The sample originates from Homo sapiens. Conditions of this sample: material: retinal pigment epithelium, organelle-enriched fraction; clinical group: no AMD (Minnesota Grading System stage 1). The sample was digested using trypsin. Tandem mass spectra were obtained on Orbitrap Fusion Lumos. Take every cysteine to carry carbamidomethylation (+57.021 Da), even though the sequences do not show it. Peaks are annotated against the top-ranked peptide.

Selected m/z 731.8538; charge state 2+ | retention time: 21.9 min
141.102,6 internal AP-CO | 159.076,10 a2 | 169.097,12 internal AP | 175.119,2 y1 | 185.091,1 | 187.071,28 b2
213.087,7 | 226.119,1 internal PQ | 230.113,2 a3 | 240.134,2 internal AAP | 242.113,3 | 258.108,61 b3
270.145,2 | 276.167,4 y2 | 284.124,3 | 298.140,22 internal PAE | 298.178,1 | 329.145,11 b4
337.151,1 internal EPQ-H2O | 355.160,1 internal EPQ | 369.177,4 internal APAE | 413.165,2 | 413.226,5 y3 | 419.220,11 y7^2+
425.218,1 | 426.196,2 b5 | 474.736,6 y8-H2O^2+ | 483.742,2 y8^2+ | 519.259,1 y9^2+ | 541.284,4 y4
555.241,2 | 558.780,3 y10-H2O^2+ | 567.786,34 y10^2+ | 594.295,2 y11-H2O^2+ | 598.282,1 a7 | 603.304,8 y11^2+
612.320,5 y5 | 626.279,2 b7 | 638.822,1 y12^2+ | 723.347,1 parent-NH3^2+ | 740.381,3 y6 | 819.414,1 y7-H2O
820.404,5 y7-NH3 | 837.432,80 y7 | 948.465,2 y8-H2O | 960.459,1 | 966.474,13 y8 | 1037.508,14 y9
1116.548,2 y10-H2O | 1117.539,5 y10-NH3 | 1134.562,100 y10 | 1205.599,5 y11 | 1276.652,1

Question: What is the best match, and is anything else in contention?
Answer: DAAAPAEPQAQHTR 99%